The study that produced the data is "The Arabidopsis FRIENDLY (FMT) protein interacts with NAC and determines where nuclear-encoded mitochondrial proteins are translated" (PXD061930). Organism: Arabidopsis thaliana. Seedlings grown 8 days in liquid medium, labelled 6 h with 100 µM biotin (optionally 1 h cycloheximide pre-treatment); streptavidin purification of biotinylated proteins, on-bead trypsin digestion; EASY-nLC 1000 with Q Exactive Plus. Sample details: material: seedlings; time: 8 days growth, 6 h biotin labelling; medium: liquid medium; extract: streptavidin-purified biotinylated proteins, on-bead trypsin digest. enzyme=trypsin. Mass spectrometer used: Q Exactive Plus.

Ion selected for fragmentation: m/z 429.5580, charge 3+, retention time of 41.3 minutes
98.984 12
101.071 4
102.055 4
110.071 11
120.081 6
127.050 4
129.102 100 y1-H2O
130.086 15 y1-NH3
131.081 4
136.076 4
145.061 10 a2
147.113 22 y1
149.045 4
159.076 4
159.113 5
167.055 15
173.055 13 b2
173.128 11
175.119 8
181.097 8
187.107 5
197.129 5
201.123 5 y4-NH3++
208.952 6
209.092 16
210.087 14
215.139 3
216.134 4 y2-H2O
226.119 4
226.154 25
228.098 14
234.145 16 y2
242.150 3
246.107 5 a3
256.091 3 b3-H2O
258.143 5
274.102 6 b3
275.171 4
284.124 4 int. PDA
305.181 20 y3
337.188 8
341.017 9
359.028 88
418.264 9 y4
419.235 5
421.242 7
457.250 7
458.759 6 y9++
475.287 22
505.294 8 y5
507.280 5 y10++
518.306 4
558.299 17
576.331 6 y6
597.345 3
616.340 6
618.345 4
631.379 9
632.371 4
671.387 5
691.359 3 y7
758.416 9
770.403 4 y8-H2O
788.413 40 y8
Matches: {"N(deam)GTPKPDASIASK": "fairly confident"}
PTMs: deamidation on N1 | Chemical formula: C54H91N15O21 | Matched intensity: 42% | Bond coverage: 11 of 12 | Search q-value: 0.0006 | Neutral mass: 1285.652 Da | Order taken from the database: N1-G2